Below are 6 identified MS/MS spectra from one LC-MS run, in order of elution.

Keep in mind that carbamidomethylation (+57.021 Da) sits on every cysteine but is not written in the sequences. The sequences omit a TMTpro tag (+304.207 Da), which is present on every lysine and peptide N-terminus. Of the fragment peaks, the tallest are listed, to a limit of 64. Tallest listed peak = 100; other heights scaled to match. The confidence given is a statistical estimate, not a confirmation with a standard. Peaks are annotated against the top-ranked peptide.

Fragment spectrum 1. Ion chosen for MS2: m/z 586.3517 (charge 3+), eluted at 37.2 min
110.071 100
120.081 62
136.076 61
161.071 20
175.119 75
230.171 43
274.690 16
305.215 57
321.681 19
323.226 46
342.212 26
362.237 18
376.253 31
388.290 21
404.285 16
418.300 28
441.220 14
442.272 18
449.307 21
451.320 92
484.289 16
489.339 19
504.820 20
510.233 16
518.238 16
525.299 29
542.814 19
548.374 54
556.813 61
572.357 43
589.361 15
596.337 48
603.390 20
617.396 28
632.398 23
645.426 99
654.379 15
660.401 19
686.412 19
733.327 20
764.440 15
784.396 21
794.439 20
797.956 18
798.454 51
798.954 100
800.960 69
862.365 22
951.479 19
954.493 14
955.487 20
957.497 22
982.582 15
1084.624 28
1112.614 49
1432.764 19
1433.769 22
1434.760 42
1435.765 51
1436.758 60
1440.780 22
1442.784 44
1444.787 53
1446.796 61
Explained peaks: 274.690: y2++, 305.215: cleaved tag, 342.212: b4-NH3++, 376.253: b1+, 451.320: y1+, 510.233: int PPWE, 548.374: y2+, 556.813: b7++, 596.337: b8-H2O++, 603.390: b3+, 645.426: y3+, 1084.624: a7+, 1112.614: b7+
Top candidate: AARPPWEPPK
Confidence in the match: probable, 95%

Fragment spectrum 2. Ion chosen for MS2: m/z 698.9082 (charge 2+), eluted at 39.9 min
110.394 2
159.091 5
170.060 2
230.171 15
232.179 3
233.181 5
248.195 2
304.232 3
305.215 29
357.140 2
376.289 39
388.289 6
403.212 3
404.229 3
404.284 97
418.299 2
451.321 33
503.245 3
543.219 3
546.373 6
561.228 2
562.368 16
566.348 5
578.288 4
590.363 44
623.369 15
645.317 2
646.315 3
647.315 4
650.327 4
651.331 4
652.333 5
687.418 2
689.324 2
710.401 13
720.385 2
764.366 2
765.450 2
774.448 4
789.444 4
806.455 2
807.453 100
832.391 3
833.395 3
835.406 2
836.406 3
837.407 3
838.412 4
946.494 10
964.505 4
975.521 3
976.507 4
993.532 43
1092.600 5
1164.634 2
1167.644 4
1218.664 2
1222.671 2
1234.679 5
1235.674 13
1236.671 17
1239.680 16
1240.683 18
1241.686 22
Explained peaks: 159.091: immonium W, 305.215: cleaved tag, 357.140: int PSGD, 376.289: a1+, 404.229: y5++, 404.284: b1+, 451.321: y1+, 562.368: a2+, 566.348: y2+, 590.363: b2+, 623.369: y3+, 687.418: b3+, 710.401: y4+, 774.448: b4+, 789.444: y5-H2O+, 807.453: y5+, 946.494: b6+, 975.521: y6-H2O+, 976.507: y6-NH3+, 993.532: y6+
Top candidate: VWPSGDK
Confidence in the match: secure, 99%

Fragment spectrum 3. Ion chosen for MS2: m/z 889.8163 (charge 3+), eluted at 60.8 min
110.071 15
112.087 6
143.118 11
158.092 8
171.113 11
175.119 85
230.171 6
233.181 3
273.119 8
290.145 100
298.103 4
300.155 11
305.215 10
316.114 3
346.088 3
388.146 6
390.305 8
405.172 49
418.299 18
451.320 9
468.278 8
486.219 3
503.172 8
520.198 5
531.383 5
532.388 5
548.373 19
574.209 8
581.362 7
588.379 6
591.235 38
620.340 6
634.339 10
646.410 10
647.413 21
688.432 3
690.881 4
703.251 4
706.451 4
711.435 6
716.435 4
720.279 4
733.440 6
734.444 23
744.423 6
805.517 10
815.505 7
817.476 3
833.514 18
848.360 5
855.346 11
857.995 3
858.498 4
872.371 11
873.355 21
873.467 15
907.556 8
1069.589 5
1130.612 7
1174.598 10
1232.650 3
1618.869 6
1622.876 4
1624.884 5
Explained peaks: 110.071: immonium H, 305.215: cleaved tag, 451.320: y1+, 588.379: y2+, 634.339: b9++, 688.432: b4+, 690.881: b10++, 817.476: b5+, 1130.612: b8+, 1174.598: y7+
Top candidate: ALAQEQGQHLIPWMGDHK
Confidence in the match: probable, 85%
Other contenders: anything else - outside chance, 15%

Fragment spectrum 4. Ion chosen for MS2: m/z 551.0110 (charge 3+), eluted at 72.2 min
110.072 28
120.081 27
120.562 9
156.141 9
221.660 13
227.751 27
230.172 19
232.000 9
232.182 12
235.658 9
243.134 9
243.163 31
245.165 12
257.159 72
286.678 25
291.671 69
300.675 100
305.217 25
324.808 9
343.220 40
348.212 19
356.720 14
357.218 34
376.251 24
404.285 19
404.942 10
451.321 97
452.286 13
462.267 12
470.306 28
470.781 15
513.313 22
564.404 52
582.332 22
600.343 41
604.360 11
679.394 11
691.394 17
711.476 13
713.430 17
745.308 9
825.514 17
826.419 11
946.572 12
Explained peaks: 110.072: immonium H, 120.081: immonium F, 257.159: b2++, 291.671: b3-H2O++, 300.675: b3++, 305.217: cleaved tag, 348.212: b4-H2O++, 357.218: b4++, 376.251: b1+, 451.321: y1+, 462.267: b6-NH3++, 470.781: b6++, 513.313: b2+, 564.404: y2+, 582.332: b3-H2O+, 600.343: b3+, 711.476: y3+, 713.430: b4+, 825.514: y4+
Top candidate: AHSILNFLK
Confidence in the match: secure, 99%

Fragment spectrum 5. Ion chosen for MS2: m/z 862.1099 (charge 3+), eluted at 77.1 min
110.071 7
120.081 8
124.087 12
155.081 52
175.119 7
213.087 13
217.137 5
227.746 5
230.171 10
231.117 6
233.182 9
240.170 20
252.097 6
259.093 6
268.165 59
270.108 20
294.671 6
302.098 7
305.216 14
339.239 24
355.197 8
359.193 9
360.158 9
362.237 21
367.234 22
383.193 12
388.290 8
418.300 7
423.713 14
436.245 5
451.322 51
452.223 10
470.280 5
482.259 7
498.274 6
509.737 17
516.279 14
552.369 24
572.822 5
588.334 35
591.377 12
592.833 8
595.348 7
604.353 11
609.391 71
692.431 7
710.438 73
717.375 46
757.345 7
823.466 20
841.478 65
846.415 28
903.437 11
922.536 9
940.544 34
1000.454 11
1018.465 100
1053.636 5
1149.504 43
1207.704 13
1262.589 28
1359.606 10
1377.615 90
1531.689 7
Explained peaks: 155.081: int PG, 213.087: int DP, 231.117: int VM, 259.093: int EE, 268.165: int PGL, 270.108: int DPG, 302.098: int EGD, 305.216: cleaved tag, 360.158: int DML, 362.237: b1+, 367.234: int PGLV, 383.193: int LDPG, 451.322: y1+, 498.274: int PGLVM, 552.369: y2+, 588.334: b3+, 591.377: y3-H2O+, 595.348: y9-H2O++, 604.353: y9++, 609.391: y3+, 692.431: y4-H2O+, 710.438: y4+, 717.375: b4+, 823.466: y5-H2O+, 841.478: y5+, 846.415: b5+, 903.437: b6+, 922.536: y6-H2O+, 940.544: y6+, 1000.454: b7-H2O+, 1018.465: b7+, 1053.636: y7+, 1149.504: b8+, 1207.704: y9+, 1262.589: b9+, 1359.606: b10-H2O+, 1377.615: b10+, 1531.689: b12+
Top candidate: GPEEEGDMLDPGLVMTGTK
Confidence in the match: secure, 99%

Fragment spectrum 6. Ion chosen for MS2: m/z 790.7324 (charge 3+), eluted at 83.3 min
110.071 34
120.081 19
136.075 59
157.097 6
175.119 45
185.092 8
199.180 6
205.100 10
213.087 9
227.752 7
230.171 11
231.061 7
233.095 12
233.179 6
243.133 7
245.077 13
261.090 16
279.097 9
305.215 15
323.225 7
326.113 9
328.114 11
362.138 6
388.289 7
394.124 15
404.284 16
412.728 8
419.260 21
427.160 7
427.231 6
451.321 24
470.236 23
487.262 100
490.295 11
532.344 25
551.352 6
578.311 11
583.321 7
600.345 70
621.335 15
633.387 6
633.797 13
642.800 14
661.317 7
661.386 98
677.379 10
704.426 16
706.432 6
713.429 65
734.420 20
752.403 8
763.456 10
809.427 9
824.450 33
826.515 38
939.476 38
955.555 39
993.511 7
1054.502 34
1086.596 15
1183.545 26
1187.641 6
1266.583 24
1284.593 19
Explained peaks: 136.075: immonium Y, 157.097: int PS-CO, 175.119: y1+, 185.092: int PS, 205.100: int TM-CO, 231.061: int DD, 233.095: int TM, 243.133: int LE, 245.077: int DE, 261.090: int ME, 279.097: int YD, 305.215: cleaved tag, 362.138: int ETM, 394.124: int YDD, 419.260: b1+, 470.236: y5-NH3+, 487.262: y5+, 532.344: b2+, 583.321: y6-NH3+, 600.345: y6+, 633.387: a3+, 661.386: b3+, 713.429: y7+, 824.450: b4+, 826.515: y8+, 939.476: b5+, 955.555: y9+, 1054.502: b6+, 1086.596: y10+, 1183.545: b7+, 1187.641: y11+, 1266.583: b8-H2O+, 1284.593: b8+
Top candidate: NLEYDDETMELILPSGAR
Confidence in the match: secure, 99%

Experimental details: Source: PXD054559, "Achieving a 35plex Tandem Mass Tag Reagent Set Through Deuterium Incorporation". organism=Homo sapiens. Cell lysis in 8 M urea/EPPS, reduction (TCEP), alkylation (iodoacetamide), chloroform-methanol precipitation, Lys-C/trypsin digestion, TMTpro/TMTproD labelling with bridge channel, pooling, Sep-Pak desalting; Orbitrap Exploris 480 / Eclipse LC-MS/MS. The sample: material: cells. Enzyme: trypsin. MS/MS fragmentation: HCD.